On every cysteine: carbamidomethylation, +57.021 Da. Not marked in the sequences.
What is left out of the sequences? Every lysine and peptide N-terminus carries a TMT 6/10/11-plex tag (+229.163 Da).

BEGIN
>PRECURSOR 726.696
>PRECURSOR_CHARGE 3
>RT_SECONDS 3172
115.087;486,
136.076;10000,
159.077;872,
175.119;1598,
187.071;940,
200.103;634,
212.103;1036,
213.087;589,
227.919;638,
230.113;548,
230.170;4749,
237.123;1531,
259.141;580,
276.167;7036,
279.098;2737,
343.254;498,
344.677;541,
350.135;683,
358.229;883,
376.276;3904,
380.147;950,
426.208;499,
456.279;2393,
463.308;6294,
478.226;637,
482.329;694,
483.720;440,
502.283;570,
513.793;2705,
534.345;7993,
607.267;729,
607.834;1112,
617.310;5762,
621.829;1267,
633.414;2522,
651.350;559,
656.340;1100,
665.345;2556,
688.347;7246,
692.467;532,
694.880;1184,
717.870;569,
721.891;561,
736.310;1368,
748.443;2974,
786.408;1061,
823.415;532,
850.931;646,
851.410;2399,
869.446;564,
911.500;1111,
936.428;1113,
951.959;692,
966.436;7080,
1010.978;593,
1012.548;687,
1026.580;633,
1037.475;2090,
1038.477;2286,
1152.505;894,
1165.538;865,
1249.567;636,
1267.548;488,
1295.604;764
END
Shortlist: {"LRPISDDSESIEESDTR": 0.99}
Modifications: only the fixed ones | Theoretical neutral mass: 2177.0651 Da | Explained intensity: 29% | Backbone bonds with an ion: 10 of 16 | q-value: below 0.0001 | Species: Homo sapiens | Measured neutral mass: 2177.066 Da
Interpreted peaks:
m/z 175.119: y1
m/z 230.170: tag ion
m/z 259.141: y2-NH3
m/z 276.167: y2
m/z 343.254: b1
m/z 456.279: b6++
m/z 478.226: y4
m/z 482.329: b2-NH3
m/z 513.793: b7++
m/z 607.267: y5
m/z 621.829: b9++
m/z 656.340: b10-H2O++
m/z 665.345: b10++
m/z 692.467: b4-NH3
m/z 721.891: b11++
m/z 736.310: y6
m/z 786.408: b12++
m/z 850.931: b13++
m/z 936.428: y8
m/z 951.959: b15++
m/z 1026.580: b7
m/z 1152.505: y10
Probably co-isolated: QGSDAYDAQTYDVASK, charge 3, m/z 726.36; its peaks: y1 376.276, y2 463.308, b3 502.283, y3 534.345, b4 617.310, y4 633.414, b5 688.347, y5 748.443, b6 851.410, y6 911.500, b7 966.436, y7 1012.548, b8 1037.475, b9 1165.538

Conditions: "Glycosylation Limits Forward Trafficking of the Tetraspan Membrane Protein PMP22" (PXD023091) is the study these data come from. Sample origin: Homo sapiens. Experimental condition: strain: HEK293; material: cell lysate; treatment: anti-myc co-immunoprecipitation (PMP22 bait); extract: anti-myc immunoprecipitate; method: TMT 6-plex, MudPIT LC-MS/MS. Enzymatic digestion was performed using trypsin. MS/MS fragmentation: HCD.